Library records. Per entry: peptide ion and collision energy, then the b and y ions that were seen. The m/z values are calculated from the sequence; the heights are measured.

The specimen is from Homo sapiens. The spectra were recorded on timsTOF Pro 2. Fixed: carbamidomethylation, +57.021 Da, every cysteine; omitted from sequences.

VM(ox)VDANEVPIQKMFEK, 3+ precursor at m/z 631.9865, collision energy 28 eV
247.111/45 "b2"
346.180/53 "b3"
461.206/33 "b4"
510.781/64 "y8 2+"
554.264/35 "y4"
560.315/65 "y9 2+"
646.286/41 "b6"
682.359/25 "y5"
717.376/58 "y12 2+"
774.890/57 "y13 2+"
775.329/44 "b7"
810.418/23 "y6"
824.424/66 "y14 2+"
874.398/19 "b8"
874.423/50 "b15 2+"
897.942/100 "y15 2+"
923.502/54 "y7"
1020.555/39 "y8"
1119.623/55 "y9"

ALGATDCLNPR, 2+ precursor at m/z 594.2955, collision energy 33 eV
242.150/28 "b3"
272.172/40 "y2"
313.187/17 "b4"
386.215/26 "y3"
499.299/20 "y4"
529.262/33 "b6"
659.329/52 "y5"
774.356/36 "y6"
802.376/14 "b8"
875.404/68 "y7"
916.419/8 "b9"
946.441/26 "y8"
1003.463/100 "y9"
1013.472/17 "b10"
1116.547/14 "y10"

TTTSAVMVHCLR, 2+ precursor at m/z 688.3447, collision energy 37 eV
203.103/8 "b2"
288.203/13 "y2"
304.150/4 "b3"
391.182/9 "b4"
448.234/37 "y3"
462.219/18 "b5"
561.288/9 "b6"
585.293/46 "y4"
684.361/46 "y5"
692.328/11 "b7"
791.397/5 "b8"
815.401/100 "y6"
914.470/48 "y7"
928.456/9 "b9"
985.507/29 "y8"
1072.539/30 "y9"
1088.486/5 "b10"
1173.587/24 "y10"
1201.570/1 "b11"
1274.634/4 "y11"

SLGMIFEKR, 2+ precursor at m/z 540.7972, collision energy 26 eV
258.145/36 "b3"
579.325/71 "y4"
692.409/100 "y5"
778.380/34 "b7"
823.449/32 "y6"
880.471/75 "y7"

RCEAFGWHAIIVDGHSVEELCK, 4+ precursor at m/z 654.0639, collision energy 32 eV
420.228/69 "y3"
454.198/48 "b7 2+"
522.727/95 "b8 2+"
558.246/87 "b9 2+"
614.788/100 "b10 2+"
664.287/43 "b5"
693.340/41 "y12 2+"
721.309/43 "b6"
749.882/39 "y13 2+"
777.381/63 "y6"
778.377/45 "b13 2+"
785.401/62 "y14 2+"
806.888/64 "b14 2+"
864.413/58 "y7"
907.388/93 "b7"
1001.472/43 "y8"

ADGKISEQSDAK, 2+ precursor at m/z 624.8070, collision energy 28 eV
218.150/44 "y2"
372.188/39 "b4"
420.209/3 "y4"
485.272/39 "b5"
548.267/49 "y5"
572.304/22 "b6"
677.310/39 "y6"
701.346/17 "b7"
764.342/100 "y7"
877.426/70 "y8"
1005.521/14 "y9"
1031.464/33 "b10"
1062.543/8 "y10"
1102.501/21 "b11"
1177.570/20 "y11"

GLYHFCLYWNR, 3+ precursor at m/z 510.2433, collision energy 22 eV
289.162/20 "y2"
389.671/53 "b6 2+"
446.213/36 "b7 2+"
475.241/80 "y3"
527.744/22 "b8 2+"
529.747/48 "y7 2+"
598.277/50 "y8 2+"
618.303/15 "b5"
638.305/85 "y4"
679.809/84 "y9 2+"
736.351/33 "y10 2+"
751.389/53 "y5"
778.334/15 "b6"
891.418/100 "b7"
911.419/24 "y6"
1054.481/35 "b8"
1058.488/20 "y7"

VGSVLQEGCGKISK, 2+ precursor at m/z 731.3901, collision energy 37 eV
234.145/100 "y2"
343.198/54 "b4"
475.324/61 "y4"
532.345/60 "y5"
584.340/53 "b6"
713.383/43 "b7"
749.397/17 "y7"
770.404/76 "b8"
878.440/69 "y8"
1006.499/69 "y9"
1119.583/53 "y10"
1228.635/27 "b12"

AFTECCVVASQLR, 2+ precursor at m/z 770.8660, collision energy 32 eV
416.262/100 "y3"
503.294/62 "y4"
574.331/51 "y5"
673.399/37 "y6"
772.468/34 "y7"
868.333/30 "b7"
1038.438/37 "b9"
1092.529/49 "y9"
1125.470/51 "b10"
1221.571/15 "y10"
1366.613/35 "b12"

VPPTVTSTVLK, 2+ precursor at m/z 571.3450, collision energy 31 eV
460.313/55 "y4"
494.297/56 "b5"
547.345/45 "y5"
648.393/43 "y6"
783.425/83 "b8"
848.509/100 "y8"
945.562/70 "y9"

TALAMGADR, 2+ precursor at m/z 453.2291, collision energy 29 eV
286.176/41 "b3"
361.183/45 "y3"
418.204/45 "y4"
549.245/100 "y5"
620.282/93 "y6"
733.366/60 "y7"
804.403/34 "y8"